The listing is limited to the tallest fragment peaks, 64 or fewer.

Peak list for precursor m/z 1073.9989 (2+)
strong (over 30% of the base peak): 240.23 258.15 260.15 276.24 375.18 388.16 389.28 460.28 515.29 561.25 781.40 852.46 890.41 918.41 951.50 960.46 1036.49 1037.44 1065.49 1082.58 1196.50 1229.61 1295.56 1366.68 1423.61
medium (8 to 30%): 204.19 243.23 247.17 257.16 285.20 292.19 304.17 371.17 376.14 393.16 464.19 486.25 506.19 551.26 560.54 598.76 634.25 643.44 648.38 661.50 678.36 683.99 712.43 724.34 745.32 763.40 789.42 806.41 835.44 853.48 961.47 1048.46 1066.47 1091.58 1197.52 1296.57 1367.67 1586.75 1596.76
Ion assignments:
276.24,y2
389.28,y3
460.28,y4
561.25,y5
724.34,y6
781.40,y7
852.46,y8
951.50,y9
1082.58,y10
1229.61,y11
1366.68,y12
1596.76,y14
260.15,b2
388.16,b3
551.26,b4
918.41,b7
1196.50,b9
598.76,b9++
1295.56,b10
648.38,b10++
1423.61,b12
712.43,b12++
1586.75,b13
258.15,y2-H2O
835.44,y8-NH3
243.23,b2-NH3
371.17,b3-NH3
634.25,b5-H2O
1048.46,b8-NH3
890.41,a7
1037.44,a8
683.99,y12++ or b11++
763.40,y7-H2O or b6-H2O
853.48,y8 13C
1197.52,b9 13C
1296.57,b10 13C
1367.67,y12 13C
Sequences that fit:
- MQQYTEHFMVAGYTAIEK (confidence 0.99)
Elemental formula: C96H143N23O29S2 | Calculated monoisotopic mass: 2145.9863 Da | Mass error: -1.4 ppm | Explained intensity: 67% | Backbone bonds with an ion: 14 of 17 | Protein's organism: Mus musculus | Neutral mass: 2145.983 Da | Order not shown by the fragments: M1-Q2, T5-E6, E17-K18

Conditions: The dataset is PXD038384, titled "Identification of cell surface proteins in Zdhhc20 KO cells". The sample is from Mus musculus. Sample conditions: material: pancreatic cancer cells; genotype: wild type (parental); extract: cell surface biotinylation enrichment. The peptides result from digestion with trypsin. Acquisition details: instrument Orbitrap Fusion Lumos, fragmentation HCD. Expect fragment mass errors of up to 0.5 m/z.